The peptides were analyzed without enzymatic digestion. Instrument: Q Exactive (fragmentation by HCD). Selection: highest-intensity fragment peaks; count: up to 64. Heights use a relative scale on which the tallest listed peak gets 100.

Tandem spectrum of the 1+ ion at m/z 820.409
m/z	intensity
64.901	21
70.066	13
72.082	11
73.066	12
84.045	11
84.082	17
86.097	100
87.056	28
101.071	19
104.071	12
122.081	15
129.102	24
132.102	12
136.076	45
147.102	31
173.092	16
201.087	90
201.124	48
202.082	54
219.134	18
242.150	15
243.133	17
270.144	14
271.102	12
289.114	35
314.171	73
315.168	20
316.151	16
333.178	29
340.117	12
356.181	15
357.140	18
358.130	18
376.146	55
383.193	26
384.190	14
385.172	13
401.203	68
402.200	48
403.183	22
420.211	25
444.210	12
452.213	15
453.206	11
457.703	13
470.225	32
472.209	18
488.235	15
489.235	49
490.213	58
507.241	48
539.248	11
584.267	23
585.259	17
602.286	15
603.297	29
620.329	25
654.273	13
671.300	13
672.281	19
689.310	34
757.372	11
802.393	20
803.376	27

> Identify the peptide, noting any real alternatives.
AEISSNSL (0.99)

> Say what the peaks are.
y1 = 132.102; y2 = 219.134; y3 = 333.178; y4 = 420.211; y5 = 507.241; y6 = 620.329; b2 = 201.087; b3 = 314.171; b4 = 401.203; b5 = 488.235; b7 = 689.310; y2-H2O = 201.124; y3-H2O = 315.168; y4-H2O = 402.200; y4-NH3 = 403.183; y5-H2O = 489.235; y5-NH3 = 490.213; y6-NH3 = 603.297; b4-H2O = 383.193; b5-H2O = 470.225; b6-H2O = 584.267; b7-H2O = 671.300; b7-NH3 = 672.281; a2 = 173.092; parent-H2O = 802.393; parent-NH3 = 803.376; int. SN = 202.082; int. EI = 243.133; int. SSN-H2O = 271.102; int. SSN = 289.114; int. SSNS = 376.146; imm. E-H2O = 84.045; imm. L/I = 86.097; imm. N = 87.056